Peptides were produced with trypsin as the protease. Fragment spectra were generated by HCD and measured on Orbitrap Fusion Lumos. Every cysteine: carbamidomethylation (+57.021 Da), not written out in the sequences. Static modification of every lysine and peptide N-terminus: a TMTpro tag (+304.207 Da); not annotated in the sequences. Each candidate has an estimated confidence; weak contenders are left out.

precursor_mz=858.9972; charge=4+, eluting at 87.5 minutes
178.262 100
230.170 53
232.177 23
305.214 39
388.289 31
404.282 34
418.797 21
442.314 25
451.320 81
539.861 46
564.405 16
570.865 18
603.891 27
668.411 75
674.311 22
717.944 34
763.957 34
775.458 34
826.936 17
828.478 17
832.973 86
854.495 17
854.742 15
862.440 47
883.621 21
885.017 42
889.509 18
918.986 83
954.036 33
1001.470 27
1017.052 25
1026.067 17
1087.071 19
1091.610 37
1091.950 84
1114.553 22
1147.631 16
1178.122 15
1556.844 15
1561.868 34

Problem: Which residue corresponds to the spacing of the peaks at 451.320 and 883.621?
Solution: With a residue mass of 432.302, lysine (K) with a TMTpro tag matches the gap of 432.301.

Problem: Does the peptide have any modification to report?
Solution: Reportable modification: yes; deamidation on Q6.

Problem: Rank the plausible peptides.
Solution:
1. VKLEQQ[+0.9840]VDDLEGSLEQEKK - probable, 95%

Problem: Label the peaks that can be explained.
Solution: 305.214 (intact tag); 404.282 (b1); 418.797 (b2(2+)); 442.314 (y2(2+)); 451.320 (y1); 539.861 (b4(2+)); 570.865 (y4(2+)); 603.891 (b5(2+)); 668.411 (b6(2+)); 717.944 (b7(2+)); 763.957 (y8(2+)); 775.458 (b8(2+)); 828.478 (y9(2+)); 832.973 (b9(2+)); 854.495 (parent-H2O(4+)); 854.742 (parent-NH3(4+)); 883.621 (y2); 885.017 (y10(2+)); 889.509 (b10(2+)); 954.036 (b11(2+)); 1017.052 (b13-H2O(2+)); 1026.067 (b13(2+)); 1178.122 (y15(2+))

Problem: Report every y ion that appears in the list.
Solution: y1, y2, y4, y8, y9, y10 and y15.